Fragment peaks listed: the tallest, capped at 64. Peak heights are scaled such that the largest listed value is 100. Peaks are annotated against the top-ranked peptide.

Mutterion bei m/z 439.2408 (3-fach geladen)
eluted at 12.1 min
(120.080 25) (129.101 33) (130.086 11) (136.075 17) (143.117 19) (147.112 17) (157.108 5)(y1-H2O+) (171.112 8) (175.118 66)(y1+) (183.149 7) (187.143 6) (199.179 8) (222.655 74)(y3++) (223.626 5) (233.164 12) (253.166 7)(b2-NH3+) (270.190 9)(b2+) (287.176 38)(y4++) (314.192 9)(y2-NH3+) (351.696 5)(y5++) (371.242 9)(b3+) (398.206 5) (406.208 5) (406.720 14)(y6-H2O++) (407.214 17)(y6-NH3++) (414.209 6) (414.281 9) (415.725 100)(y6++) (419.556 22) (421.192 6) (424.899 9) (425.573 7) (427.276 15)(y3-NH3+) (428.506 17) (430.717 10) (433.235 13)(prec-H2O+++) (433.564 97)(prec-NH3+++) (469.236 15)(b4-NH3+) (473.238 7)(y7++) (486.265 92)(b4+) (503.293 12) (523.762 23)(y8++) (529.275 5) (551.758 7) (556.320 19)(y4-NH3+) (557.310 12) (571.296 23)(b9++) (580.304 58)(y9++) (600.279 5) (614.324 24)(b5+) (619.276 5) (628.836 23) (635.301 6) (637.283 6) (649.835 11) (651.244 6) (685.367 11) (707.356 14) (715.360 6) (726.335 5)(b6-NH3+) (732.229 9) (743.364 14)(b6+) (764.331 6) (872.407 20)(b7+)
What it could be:
- RLTDQEELRR (confident)
PTMs: none; Chemical formula: C53H94N20O19; Share of listed intensity explained: 66%; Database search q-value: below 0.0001; Protein's organism: Caenorhabditis elegans; Neutral mass: 1314.701 Da

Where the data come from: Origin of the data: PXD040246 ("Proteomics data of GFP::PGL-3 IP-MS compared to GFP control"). Species of origin: Caenorhabditis elegans. Recorded for this sample: material: embryos; treatment: heat stress (26 °C); extract: GFP-Trap immunoprecipitation. Cleavage enzyme: trypsin. Which instrument and fragmentation? Orbitrap Exploris 480 and HCD.